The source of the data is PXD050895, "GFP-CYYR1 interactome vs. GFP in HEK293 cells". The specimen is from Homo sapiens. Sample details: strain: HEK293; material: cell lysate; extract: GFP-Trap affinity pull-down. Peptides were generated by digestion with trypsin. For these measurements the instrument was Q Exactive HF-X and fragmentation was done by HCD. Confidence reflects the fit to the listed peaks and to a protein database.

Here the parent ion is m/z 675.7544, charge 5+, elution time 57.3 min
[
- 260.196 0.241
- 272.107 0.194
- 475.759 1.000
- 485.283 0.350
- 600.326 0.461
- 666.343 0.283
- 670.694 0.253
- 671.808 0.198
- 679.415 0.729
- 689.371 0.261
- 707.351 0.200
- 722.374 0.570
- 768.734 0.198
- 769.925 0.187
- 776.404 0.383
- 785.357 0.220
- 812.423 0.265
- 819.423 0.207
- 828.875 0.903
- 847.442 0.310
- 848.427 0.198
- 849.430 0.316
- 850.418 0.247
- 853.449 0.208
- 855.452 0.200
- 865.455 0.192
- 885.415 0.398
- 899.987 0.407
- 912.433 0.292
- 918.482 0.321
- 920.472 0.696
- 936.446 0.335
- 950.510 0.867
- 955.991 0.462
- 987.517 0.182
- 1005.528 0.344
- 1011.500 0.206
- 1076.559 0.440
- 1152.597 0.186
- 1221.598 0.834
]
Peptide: KLNQQAEELQEIHEIQLQEKEQEVAELK
Estimated probability: 0.60
Competing matches: none of these - 0.40
Peak annotations:
[
- 260.196 0.241 y2
- 272.107 0.194 none
- 475.759 1.000 none
- 485.283 0.350 none
- 600.326 0.461 none
- 666.343 0.283 none
- 670.694 0.253 none
- 671.808 0.198 none
- 679.415 0.729 none
- 689.371 0.261 none
- 707.351 0.200 none
- 722.374 0.570 y12++
- 768.734 0.198 none
- 769.925 0.187 none
- 776.404 0.383 none
- 785.357 0.220 none
- 812.423 0.265 b7
- 819.423 0.207 none
- 828.875 0.903 none
- 847.442 0.310 none
- 848.427 0.198 none
- 849.430 0.316 none
- 850.418 0.247 none
- 853.449 0.208 none
- 855.452 0.200 none
- 865.455 0.192 none
- 885.415 0.398 none
- 899.987 0.407 none
- 912.433 0.292 none
- 918.482 0.321 none
- 920.472 0.696 none
- 936.446 0.335 none
- 950.510 0.867 none
- 955.991 0.462 none
- 987.517 0.182 none
- 1005.528 0.344 none
- 1011.500 0.206 none
- 1076.559 0.440 none
- 1152.597 0.186 y19-NH3++
- 1221.598 0.834 none
]